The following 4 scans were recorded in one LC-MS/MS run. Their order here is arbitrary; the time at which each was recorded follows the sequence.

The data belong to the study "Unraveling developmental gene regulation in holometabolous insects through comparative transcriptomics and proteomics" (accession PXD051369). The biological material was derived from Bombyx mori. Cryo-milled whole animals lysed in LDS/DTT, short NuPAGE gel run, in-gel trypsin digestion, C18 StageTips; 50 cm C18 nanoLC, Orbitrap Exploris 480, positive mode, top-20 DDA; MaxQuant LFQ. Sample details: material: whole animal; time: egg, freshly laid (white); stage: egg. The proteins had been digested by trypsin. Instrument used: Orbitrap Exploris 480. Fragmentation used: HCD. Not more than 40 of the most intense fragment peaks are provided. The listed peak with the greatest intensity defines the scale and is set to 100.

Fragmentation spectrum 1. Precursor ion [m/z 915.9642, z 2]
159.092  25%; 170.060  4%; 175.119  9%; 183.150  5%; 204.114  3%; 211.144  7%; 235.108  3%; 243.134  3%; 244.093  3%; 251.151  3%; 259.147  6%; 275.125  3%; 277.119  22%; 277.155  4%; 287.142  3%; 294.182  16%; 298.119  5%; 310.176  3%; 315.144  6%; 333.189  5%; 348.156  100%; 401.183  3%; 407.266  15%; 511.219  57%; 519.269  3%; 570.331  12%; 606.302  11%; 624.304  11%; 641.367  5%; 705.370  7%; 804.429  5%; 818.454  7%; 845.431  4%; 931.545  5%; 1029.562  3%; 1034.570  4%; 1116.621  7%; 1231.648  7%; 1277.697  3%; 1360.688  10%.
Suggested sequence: GVWQEDGQLLVSWASR
Estimated probability: 0.99
Annotated peaks: 159.092 -> Imm-W, 175.119 -> y1, 333.189 -> y3, 519.269 -> y4, 606.302 -> y5, 705.370 -> y6, 818.454 -> y7, 931.545 -> y8, 1116.621 -> y10, 1231.648 -> y11, 1360.688 -> y12
Eluted at 109.0 min

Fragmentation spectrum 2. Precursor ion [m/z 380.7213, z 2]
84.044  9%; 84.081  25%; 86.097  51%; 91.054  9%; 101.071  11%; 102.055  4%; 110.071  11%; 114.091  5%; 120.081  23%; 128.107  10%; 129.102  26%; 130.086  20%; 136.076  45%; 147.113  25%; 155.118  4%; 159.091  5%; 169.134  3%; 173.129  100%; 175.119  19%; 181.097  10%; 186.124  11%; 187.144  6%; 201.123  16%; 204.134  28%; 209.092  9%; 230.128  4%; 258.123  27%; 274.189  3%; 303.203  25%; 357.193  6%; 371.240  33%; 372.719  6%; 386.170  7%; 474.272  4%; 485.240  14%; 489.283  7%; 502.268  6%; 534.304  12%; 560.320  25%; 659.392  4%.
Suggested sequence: TVAWVGK
Estimated probability: 0.99
Annotated peaks: 84.081 -> Imm-K-NH3, 129.102 -> y1-H2O, 130.086 -> y1-NH3, 147.113 -> y1, 159.091 -> Imm-W, 173.129 -> a2, 186.124 -> y2-H2O, 201.123 -> b2, 204.134 -> y2, 303.203 -> y3, 357.193 -> int. VAW, 489.283 -> y4, 560.320 -> y5, 659.392 -> y6
Eluted at 50.4 min

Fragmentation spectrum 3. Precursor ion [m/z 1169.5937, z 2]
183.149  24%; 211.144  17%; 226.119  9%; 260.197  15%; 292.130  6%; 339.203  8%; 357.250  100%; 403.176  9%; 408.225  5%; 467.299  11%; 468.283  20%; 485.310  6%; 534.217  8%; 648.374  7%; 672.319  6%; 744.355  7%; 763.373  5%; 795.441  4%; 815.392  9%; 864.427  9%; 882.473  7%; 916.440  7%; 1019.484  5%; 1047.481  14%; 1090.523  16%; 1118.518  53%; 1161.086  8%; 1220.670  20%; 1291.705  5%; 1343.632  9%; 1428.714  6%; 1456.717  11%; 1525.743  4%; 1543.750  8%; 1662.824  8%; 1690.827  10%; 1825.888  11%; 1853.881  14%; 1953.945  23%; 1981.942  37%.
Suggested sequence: MRDMPIATMAPGALSFYQPLK
Estimated probability: 0.99
Annotated peaks: 183.149 -> int. PI-CO, 211.144 -> int. PI, 226.119 -> int. QP, 260.197 -> y2, 292.130 -> int. YQ, 339.203 -> int. QPL, 357.250 -> y3, 403.176 -> b3, 467.299 -> y4-H2O, 468.283 -> y4-NH3, 485.310 -> y4, 534.217 -> b4, 648.374 -> y5, 672.319 -> b13^2, 744.355 -> b6, 763.373 -> b15-H2O^2, 795.441 -> y6, 815.392 -> b7, 882.473 -> y7, 916.440 -> b8, 1019.484 -> a9, 1047.481 -> b9, 1090.523 -> a10, 1118.518 -> b10, 1161.086 -> parent-NH3^2, 1220.670 -> y11, 1291.705 -> y12, 1343.632 -> b13, 1428.714 -> a14, 1456.717 -> b14, 1525.743 -> b15-H2O, 1543.750 -> b15, 1662.824 -> a16, 1690.827 -> b16, 1825.888 -> a17, 1853.881 -> b17, 1953.945 -> a18, 1981.942 -> b18
Eluted at 107.2 min

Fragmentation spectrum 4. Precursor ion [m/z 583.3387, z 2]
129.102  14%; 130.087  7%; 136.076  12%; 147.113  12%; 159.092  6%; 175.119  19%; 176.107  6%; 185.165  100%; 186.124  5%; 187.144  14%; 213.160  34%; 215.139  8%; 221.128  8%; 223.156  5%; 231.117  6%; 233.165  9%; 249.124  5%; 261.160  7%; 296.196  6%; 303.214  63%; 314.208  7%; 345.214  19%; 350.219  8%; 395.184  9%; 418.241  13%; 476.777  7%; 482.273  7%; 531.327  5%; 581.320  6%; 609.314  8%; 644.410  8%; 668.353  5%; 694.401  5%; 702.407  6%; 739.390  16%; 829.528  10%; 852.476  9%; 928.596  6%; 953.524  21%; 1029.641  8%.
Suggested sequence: VLTLAWHPTK
Estimated probability: 0.99
Annotated peaks: 129.102 -> y1-H2O, 130.087 -> y1-NH3, 147.113 -> y1, 159.092 -> Imm-W, 185.165 -> a2, 187.144 -> int. LT-CO, 213.160 -> b2, 215.139 -> int. LT, 296.196 -> b3-H2O, 314.208 -> b3, 345.214 -> y3, 395.184 -> int. AWH, 482.273 -> y4, 668.353 -> y5, 739.390 -> y6, 852.476 -> y7, 953.524 -> y8
Eluted at 73.7 min